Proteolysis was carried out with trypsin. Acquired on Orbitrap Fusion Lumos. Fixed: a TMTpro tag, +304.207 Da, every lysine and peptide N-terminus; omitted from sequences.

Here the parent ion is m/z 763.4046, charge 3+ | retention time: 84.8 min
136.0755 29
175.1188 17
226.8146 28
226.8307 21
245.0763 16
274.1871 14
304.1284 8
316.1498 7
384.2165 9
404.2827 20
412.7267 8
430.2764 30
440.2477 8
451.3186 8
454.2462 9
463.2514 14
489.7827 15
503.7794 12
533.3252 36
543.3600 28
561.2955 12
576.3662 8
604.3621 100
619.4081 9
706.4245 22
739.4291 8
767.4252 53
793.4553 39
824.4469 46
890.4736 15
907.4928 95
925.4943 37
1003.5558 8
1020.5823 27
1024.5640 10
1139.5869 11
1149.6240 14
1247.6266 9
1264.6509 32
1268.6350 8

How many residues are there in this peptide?
Residues: 18.

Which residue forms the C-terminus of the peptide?
Arginine [R].

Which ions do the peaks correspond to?
ion	m/z
y1	175.1188
y2	274.1871
y4	430.2764
y5	543.3600
y6	706.4245
y7	793.4553
y8	907.4928
y9	1020.5823
y10	1149.6240
y11	1264.6509
b1	404.2827
b2	533.3252
b3	604.3621
b4	767.4252
b5	824.4469
b6	925.4943
b7	1024.5640
b8	1139.5869
b9	1268.6350
y8-17	890.4736
y9-17	1003.5558
y11-17	1247.6266
a3	576.3662
a4	739.4291
int. DE	245.0763
int. TVD	316.1498
immonium Y	136.0755

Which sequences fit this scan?
VEAYGTVDELNSYLGVVR (99%)